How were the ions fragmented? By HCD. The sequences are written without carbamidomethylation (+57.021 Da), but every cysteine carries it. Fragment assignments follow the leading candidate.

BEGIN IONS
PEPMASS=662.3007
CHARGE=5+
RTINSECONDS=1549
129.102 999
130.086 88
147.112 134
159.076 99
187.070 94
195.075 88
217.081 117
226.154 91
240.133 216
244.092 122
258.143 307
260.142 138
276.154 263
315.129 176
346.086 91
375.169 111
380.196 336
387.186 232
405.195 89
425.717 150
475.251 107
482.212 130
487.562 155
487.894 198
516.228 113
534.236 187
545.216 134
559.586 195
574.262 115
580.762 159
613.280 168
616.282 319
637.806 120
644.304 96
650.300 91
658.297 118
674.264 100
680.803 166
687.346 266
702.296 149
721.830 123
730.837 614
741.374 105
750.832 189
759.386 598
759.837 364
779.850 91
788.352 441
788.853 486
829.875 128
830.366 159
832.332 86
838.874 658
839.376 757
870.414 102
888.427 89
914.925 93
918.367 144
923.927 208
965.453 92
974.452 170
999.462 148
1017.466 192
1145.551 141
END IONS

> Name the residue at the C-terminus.
Residue: lysine (K).

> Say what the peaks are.
129.10 [y1-H2O], 839.38 [y14++ M+1], 838.87 [y14++], 730.84 [y12++], 759.39 [y6], 788.85 [y13++ M+1], 788.35 [y13++], 759.84 [b14++], 380.20 [y6++], 616.28 [b11++], 258.14 [y2-H2O], 687.35 [b6], 276.15 [y2], 387.19 [y3-H2O], 923.93 [y16++], 487.89 [y12+++ M+1], 559.59 [y14+++], 1017.47 [y8], 750.83 [b14-H2O++], 534.24 [y4], 315.13 [internal DQA], 974.45 [y17++], 613.28 [internal PKEEE], 680.80 [b12++], 580.76 [b10++], 830.37 [y14-NH3++], 487.56 [y12+++], 999.46 [y8-H2O], 260.14 [b2], 147.11 [y1], 829.88 [y14-H2O++], 721.83 [y12-H2O++], 244.09 [internal DQ], 637.81 [y10++], 217.08 [internal TD], 574.26 [b5], 516.23 [y4-H2O], 375.17 [b3], 741.37 [y6-H2O], 870.41 [y7-H2O], 159.08 [internal TG], 187.07 [internal DA], 914.93 [y16-H2O++], 965.45 [y17-H2O++], 346.09 [internal DDD], 226.15 [internal PK], 888.43 [y7], 405.20 [y3], 130.09 [y1-NH3]

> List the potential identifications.
MKDQALKDDDAETGLTDGEEKEEPKEEEK, probability 0.99

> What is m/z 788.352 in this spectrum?
The identity of the m/z 788.352 peak is y13++: the last 13 residues (DGEEKEEPKEEEK), charge 2+.

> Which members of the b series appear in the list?
b2, b3, b5, b6, b10, b11, b12 and b14.